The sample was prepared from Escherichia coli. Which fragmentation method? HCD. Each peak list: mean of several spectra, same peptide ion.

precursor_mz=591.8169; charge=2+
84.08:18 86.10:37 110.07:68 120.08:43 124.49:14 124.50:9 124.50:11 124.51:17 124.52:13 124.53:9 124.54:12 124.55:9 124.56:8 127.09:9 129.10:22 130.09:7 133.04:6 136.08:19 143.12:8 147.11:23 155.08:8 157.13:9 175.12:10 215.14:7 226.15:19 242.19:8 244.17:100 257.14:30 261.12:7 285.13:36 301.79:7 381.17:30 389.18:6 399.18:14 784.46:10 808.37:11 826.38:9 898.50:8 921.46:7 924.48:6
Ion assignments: y1 +K = 147.11, y2 +P = 244.17, y8 = 784.46, y9 +N = 898.50, b2 +HF = 285.13, b3 +N = 399.18, b8 = 826.38, y1-H2O = 129.10, y1-NH3 = 130.09, y2-H2O = 226.15, b3-H2O = 381.17, b8-H2O = 808.37, b9-H2O = 921.46, a2 = 257.14, internal PG-CO = 127.09, internal PG = 155.08, imm. K-NH3 = 84.08, imm. L/I = 86.10, imm. H = 110.07, imm. F = 120.08
Shortlist: {"HFNPGSVSIPK": "confident"}
Modifications: none
Formula: C54H83N15O15
Calculated monoisotopic mass: 1181.6193 Da
Share of listed intensity explained: 72%
Bonds covered: 5 of 10
Protein: Phosphodiesterase YfcE (yfcE, P67095)
Position in protein: 141-151
Organism: Escherichia coli